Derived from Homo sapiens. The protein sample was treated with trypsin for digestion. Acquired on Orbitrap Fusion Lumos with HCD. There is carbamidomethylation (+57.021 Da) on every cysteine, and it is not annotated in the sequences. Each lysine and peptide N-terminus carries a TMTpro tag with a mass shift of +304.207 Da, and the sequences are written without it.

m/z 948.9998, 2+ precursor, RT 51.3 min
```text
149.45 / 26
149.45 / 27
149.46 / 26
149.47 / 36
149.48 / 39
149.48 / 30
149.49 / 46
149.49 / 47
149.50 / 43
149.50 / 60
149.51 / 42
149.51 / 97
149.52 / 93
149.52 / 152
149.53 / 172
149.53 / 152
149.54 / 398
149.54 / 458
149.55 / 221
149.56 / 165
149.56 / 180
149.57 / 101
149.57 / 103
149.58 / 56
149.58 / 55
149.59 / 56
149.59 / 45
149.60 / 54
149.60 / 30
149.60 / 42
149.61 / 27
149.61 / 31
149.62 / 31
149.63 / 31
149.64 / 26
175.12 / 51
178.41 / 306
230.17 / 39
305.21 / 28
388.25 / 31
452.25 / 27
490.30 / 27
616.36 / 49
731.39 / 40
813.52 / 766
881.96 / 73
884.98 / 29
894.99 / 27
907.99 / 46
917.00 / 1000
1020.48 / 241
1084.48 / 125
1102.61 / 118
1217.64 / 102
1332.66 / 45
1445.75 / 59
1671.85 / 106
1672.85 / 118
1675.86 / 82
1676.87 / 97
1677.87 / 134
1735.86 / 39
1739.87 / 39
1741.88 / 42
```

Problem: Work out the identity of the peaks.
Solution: 175.12 = y1 +R; 490.30 = y4 +TTI; 813.52 = y7 +PIL; 1102.61 = y10 +SSD; 1217.64 = y11 +D; 1332.66 = y12 +D; 1445.75 = y13 +L; 452.25 = b1 +M(ox); 1084.48 = b7; 616.36 = b3-CH4SO; 731.39 = b4-CH4SO; 1020.48 = b7-CH4SO; 917.00 = precursor-CH4SO^2+; 305.21 = cleaved tag

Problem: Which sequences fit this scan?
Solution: M(ox)LDDSSDPILTTIR
Conf.: high, 99%
Could also be: -

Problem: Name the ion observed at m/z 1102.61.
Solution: m/z 1102.61 is due to y10, that is, the last 10 residues (SSDPILTTIR), charge 1+.

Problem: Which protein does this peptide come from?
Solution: Glycogen [starch] synthase, muscle (GYS1, P13807), residues 448 to 461.

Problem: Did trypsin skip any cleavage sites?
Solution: None were missed.

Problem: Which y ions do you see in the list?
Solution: y1, y4, y7, y10, y11, y12 and y13.